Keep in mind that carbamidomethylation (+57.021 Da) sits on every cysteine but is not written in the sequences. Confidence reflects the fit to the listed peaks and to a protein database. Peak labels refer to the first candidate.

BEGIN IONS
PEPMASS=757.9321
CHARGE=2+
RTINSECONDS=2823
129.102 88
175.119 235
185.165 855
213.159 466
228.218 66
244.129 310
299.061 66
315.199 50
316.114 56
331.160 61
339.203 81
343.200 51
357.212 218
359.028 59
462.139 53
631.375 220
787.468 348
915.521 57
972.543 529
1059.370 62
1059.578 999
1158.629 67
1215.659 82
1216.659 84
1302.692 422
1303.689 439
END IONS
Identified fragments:
| m/z | ion |
|---|---|
| 175.119 | y1 |
| 185.165 | a2 |
| 213.159 | b2 |
| 244.129 | internal VSG |
| 331.160 | internal SGVS |
| 339.203 | b4-H2O |
| 357.212 | b4 |
| 631.375 | y5 |
| 787.468 | y7 |
| 915.521 | y8 |
| 972.543 | y9 |
| 1059.578 | y10 |
| 1158.629 | y11 |
| 1215.659 | y12 |
| 1216.659 | y12 isotope |
| 1302.692 | y13 |
| 1303.689 | y13 isotope |
Call: LVSGVSGQGVTELLR (0.99)
Modified residues: none
Theoretical neutral mass: 1513.8464 Da
Intensity explained: 91%
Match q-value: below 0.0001
Neutral mass: 1513.850 Da
Order not fixed by the main ion series: L1-V2, G9-V10, T11-L14

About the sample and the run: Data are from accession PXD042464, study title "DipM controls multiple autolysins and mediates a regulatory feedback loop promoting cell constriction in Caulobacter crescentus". The sample was obtained from Caulobacter vibrioides. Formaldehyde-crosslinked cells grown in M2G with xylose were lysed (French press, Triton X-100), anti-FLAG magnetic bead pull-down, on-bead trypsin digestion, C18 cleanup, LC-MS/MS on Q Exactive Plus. Sample details: strain: NA1000 derivative; material: cells; extract: anti-FLAG co-immunoprecipitation after formaldehyde crosslinking. The sample was digested using trypsin. Spectra from Q Exactive Plus, fragmentation method HCD.